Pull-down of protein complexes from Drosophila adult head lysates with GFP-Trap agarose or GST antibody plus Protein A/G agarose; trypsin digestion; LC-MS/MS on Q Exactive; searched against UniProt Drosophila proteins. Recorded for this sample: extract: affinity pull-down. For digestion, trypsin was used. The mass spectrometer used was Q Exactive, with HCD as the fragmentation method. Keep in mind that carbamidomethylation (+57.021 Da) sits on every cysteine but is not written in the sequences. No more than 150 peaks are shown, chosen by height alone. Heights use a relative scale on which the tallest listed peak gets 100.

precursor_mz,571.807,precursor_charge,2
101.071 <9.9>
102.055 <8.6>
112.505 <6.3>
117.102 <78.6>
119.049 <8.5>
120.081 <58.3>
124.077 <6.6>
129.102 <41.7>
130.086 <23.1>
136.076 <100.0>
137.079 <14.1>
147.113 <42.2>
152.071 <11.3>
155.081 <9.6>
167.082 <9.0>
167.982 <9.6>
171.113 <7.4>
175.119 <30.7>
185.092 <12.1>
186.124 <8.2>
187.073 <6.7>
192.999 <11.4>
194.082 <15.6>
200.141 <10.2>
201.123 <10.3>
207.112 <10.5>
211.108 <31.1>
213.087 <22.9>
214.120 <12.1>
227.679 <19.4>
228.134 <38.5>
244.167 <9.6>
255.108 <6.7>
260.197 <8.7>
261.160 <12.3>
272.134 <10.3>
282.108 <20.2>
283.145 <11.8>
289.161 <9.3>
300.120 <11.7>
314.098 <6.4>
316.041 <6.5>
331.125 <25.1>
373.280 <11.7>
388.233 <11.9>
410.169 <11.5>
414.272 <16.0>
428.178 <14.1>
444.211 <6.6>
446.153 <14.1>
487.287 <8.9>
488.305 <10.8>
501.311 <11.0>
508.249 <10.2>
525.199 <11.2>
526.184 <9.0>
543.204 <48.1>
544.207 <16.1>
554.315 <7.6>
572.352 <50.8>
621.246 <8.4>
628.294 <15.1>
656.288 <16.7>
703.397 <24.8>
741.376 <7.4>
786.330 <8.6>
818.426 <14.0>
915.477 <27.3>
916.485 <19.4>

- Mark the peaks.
  y1+ = 147.113, y2+ = 260.197, y3+ = 373.280, y4+ = 488.305, y6+ = 703.397, y7+ = 818.426, y8+ = 915.477, b2+ = 228.134, y1-H2O+ = 129.102, y1-NH3+ = 130.086, b2-NH3+ = 211.108, a2+ = 200.141, int PDS-H2O = 282.108, int PDS = 300.120, int DSQ = 331.125, int QPDS = 428.178, int SQDL = 444.211, int DSQD = 446.153, int PDSQD = 543.204, int PDSQDL = 656.288, imm. Q = 101.071, int PDSQD 13C = 544.207, y8+ 13C = 916.485

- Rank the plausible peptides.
  VQPDSQDLLK
Match confidence: 0.99